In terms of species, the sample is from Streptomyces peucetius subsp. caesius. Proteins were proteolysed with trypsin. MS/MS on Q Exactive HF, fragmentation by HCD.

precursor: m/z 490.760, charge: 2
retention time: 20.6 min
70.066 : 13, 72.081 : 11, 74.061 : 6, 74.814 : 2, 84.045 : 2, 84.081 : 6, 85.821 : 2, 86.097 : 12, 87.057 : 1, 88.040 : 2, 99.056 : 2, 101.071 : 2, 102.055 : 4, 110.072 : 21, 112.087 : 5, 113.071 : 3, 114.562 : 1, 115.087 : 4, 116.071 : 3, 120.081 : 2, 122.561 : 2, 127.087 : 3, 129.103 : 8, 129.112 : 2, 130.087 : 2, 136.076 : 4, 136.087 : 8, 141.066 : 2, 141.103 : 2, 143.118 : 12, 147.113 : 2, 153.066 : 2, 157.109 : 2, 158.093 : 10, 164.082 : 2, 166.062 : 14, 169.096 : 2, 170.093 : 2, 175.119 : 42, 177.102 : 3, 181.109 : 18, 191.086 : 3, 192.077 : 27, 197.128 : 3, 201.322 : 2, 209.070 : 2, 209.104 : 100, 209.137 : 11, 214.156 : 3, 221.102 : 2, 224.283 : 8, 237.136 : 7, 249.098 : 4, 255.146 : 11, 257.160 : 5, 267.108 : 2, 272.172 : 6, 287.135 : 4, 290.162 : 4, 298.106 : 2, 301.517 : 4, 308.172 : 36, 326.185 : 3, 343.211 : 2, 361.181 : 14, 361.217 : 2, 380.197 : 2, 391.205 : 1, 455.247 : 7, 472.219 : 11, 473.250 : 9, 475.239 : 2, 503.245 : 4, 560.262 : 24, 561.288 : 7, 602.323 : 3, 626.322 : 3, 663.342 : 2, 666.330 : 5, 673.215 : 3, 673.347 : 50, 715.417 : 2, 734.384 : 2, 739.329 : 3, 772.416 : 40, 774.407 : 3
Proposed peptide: AHVLGC(cam)APR [0.99]
Elemental formula: C41H69N15O11S; Bonds covered: 7 of 8; Protein match: GntR family transcriptional regulator (OGH68_09595, A0ABY6I414); Residues: 198-206; Organism: Streptomyces peucetius; Order taken from the database: A1-H2
Peak assignments:
175.119  y1
272.172  y2
343.211  y3
503.245  y4
560.262  y5
673.347  y6
772.416  y7
209.104  b2
308.172  b3
157.109  y1-H2O
158.093  y1-NH3
255.146  y2-NH3
326.185  y3-NH3
290.162  b3-H2O
181.109  a2
141.103  int AP-CO
169.096  int AP
237.136  int HV
70.066  imm(P)
72.081  imm(V)
86.097  imm(L/I)
110.072  imm(H)
112.087  imm(R-NH3)
129.112  imm(R)